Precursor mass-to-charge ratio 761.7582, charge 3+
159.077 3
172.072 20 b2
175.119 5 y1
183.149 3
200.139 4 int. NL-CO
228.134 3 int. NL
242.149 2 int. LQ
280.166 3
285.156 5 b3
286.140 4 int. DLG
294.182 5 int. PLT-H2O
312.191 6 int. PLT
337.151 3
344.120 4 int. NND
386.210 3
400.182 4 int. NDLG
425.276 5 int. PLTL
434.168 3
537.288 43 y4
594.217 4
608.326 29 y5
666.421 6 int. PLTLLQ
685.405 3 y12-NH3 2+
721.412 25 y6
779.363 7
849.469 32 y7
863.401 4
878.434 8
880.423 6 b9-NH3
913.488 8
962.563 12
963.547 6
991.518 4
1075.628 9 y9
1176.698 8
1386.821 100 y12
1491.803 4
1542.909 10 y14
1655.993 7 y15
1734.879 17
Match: GNLNNDLGVPLTLLQLAPQHR
Reliability: 0.99
Molecular formula: C100H167N31O30
Bonds covered: 11 of 20
Measured neutral mass: 2282.253 Da
Residues the ladder does not order: G1-N2, N4-D6, G8-V9, P10-T12, P18-H20

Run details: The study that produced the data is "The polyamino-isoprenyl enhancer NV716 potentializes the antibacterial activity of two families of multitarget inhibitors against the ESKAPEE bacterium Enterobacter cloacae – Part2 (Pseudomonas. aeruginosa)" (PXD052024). The biological source of the sample is Pseudomonas aeruginosa BWHPSA046. Sample conditions: strain: PAO1; material: total cell lysate; extract: streptavidin enrichment of desthiobiotin-clicked proteins. The peptides come from proteins digested with trypsin. The instrument in this experiment was Q Exactive Plus. These are deconvoluted peaks, so an ion of higher charge, the precursor included, can appear at its 1+ m/z.